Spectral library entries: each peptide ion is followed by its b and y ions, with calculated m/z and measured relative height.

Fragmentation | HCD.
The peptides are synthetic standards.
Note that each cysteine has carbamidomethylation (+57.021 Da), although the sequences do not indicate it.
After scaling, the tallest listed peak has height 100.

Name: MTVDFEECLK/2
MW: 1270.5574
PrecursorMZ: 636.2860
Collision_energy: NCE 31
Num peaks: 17
147.113 86 y1
233.095 65 b2
260.197 5 y2
332.164 4 b3
413.194 31 y6 2+
420.228 30 y3
447.191 13 b4
470.708 1 y7 2+
549.270 34 y4
594.259 6 b5
678.313 37 y5
723.302 2 b6
825.381 66 y6
852.344 5 b7
940.408 100 y7
1039.476 89 y8
1140.524 32 y9

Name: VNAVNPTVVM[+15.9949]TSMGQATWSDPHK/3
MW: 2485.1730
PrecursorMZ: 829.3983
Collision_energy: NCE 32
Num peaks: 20
147.113 8 y1
214.119 62 b2
285.156 100 b3
381.224 51 y3
384.224 17 b4
471.227 4 y8 2+
496.251 11 y4
498.267 2 b5
583.283 10 y5
769.363 9 y6
796.845 3 y14 2+
870.410 9 y7
941.448 18 y8
946.438 2 y17 2+
994.964 11 y18 2+
1051.985 13 y19 2+
1126.528 5 y10
1137.038 7 y21 2+
1170.541 1 b22 2+
1592.683 8 y14

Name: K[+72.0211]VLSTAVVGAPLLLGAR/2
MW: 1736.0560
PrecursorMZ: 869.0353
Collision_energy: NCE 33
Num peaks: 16
175.119 35 y1
300.192 51 b2
303.178 8 y3
413.276 30 b3
416.262 8 y4
672.393 9 b6
739.482 29 y7
771.461 9 b7
810.520 15 y8
867.541 100 y9
966.609 85 y10
1065.678 51 y11
1136.715 51 y12
1237.763 36 y13
1324.795 59 y14
1437.879 59 y15

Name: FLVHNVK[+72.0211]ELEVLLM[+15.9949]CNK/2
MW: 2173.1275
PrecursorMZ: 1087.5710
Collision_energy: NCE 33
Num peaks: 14
147.113 28 y1
261.156 98 y2
261.160 98 b2
497.287 58 b4
520.282 25 b8 2+
611.330 96 b5
641.346 35 b10 2+
710.398 65 b6
910.515 47 b7
1039.557 77 b8
1152.641 55 b9
1281.684 100 b10
1380.752 65 b11
1493.836 39 b12

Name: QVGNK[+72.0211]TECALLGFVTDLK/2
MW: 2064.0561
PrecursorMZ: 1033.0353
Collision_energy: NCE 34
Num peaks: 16
147.113 52 y1
228.134 21 b2
260.197 66 y2
285.156 9 b3
375.224 31 y3
399.199 22 b4
476.271 66 y4
530.740 5 b9 2+
575.340 37 y5
599.315 5 b5
643.824 10 b11 2+
722.408 30 y6
779.430 100 y7
892.514 48 y8
1005.598 29 y9
1076.635 26 y10

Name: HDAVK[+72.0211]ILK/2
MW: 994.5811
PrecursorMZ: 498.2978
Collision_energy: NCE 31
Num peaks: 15
147.113 100 y1
212.103 5 b4 2+
253.093 35 b2
260.197 31 y2
312.161 34 b5 2+
373.281 14 y3
423.199 18 b4
425.245 2 b7 2+
573.397 4 y4
623.315 31 b5
672.465 2 y5
736.399 20 b6
743.503 11 y6
849.483 5 b7
858.529 23 y7

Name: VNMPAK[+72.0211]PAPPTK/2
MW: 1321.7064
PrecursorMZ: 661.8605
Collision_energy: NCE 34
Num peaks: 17
147.113 25 y1
214.119 96 b2
248.160 3 y2
345.159 6 b3
345.213 9 y3
405.740 3 y7 2+
442.266 100 y4
489.785 30 y9 2+
513.303 4 y5
555.305 7 y10 2+
610.356 66 y6
713.365 3 b6
810.472 13 y7
881.509 14 y8
978.562 99 y9
1109.602 14 y10
1223.645 3 y11

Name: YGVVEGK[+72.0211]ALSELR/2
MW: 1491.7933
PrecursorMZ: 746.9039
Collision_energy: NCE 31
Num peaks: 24
175.119 27 y1
221.092 77 b2
288.203 28 y2
320.160 79 b3
417.246 8 y3
419.229 12 b4
473.272 1 y8 2+
504.278 42 y4
537.793 2 y9 2+
548.271 9 b5
587.327 10 y10 2+
603.306 1 b11 2+
605.293 3 b6
617.362 30 y5
688.399 57 y6
805.409 2 b7
876.446 3 b8
888.515 20 y7
945.536 99 y8
989.530 2 b9
1074.579 100 y9
1173.647 54 y10
1272.716 3 y11
1329.737 8 y12

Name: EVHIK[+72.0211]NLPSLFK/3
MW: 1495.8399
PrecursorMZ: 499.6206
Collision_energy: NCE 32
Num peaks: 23
147.113 44 y1
204.136 1 y3 2+
229.118 43 b2
240.134 12 b4 2+
294.181 30 y2
296.179 34 y5 2+
340.192 2 b5 2+
366.177 21 b3
397.214 7 b6 2+
407.265 17 y3
453.756 1 b7 2+
479.261 11 b4
494.297 22 y4
509.800 2 y8 2+
591.350 100 y5
634.872 3 y10 2+
675.874 1 b11 2+
679.377 17 b5
704.434 4 y6
793.420 48 b6
818.477 5 y7
906.504 3 b7
1018.593 1 y8

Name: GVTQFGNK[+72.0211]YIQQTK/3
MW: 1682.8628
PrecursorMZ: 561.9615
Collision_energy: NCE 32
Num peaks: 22
147.113 51 y1
157.097 58 b2
248.160 38 y2
258.145 21 b3
309.184 5 y5 2+
376.219 24 y3
386.203 1 b4
452.730 2 b8 2+
490.774 4 y7 2+
504.278 45 y4
533.272 14 b5
590.293 1 b6
617.362 100 y5
649.841 12 y10 2+
704.336 11 b7
713.870 4 y11 2+
780.425 58 y6
904.452 7 b8
980.541 12 y7
1094.584 4 y8
1151.605 13 y9
1298.674 9 y10

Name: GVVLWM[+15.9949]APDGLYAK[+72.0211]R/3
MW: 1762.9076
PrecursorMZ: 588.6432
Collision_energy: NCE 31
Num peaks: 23
157.097 62 b2
175.119 64 y1
223.640 3 y3 2+
256.166 35 b3
305.171 4 y4 2+
369.250 8 b4
375.235 32 y2
446.272 62 y3
447.738 4 y7 2+
496.264 13 y8 2+
531.783 20 y9 2+
555.329 11 b5
605.300 9 y10 2+
609.336 100 y4
698.340 16 y11 2+
702.364 10 b6
722.420 7 y5
773.401 2 b7
779.441 25 y6
894.468 14 y7
991.521 76 y8
1062.558 33 y9
1209.593 3 y10

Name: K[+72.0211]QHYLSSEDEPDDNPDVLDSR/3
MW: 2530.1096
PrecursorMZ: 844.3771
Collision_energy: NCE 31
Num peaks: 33
175.119 32 y1
262.151 100 y2
329.182 34 b2
377.178 18 y3
401.209 10 y7 2+
415.214 3 b6 2+
466.241 14 b3
490.262 50 y4
580.765 7 b9 2+
589.330 28 y5
621.784 73 y11 2+
629.304 17 b4
645.286 3 b10 2+
693.812 3 b11 2+
704.357 18 y6
742.388 44 b5
743.818 3 y13 2+
751.326 2 b12 2+
801.410 86 y7
808.839 4 b13 2+
829.420 8 b6
915.453 16 y8
916.452 8 b7
1030.480 12 y9
1045.495 4 b8
1145.507 8 y10
1160.522 15 b9
1242.560 18 y11
1289.564 35 b10
1371.602 4 y12
1486.629 1 y13
1501.644 2 b12
1616.671 6 b13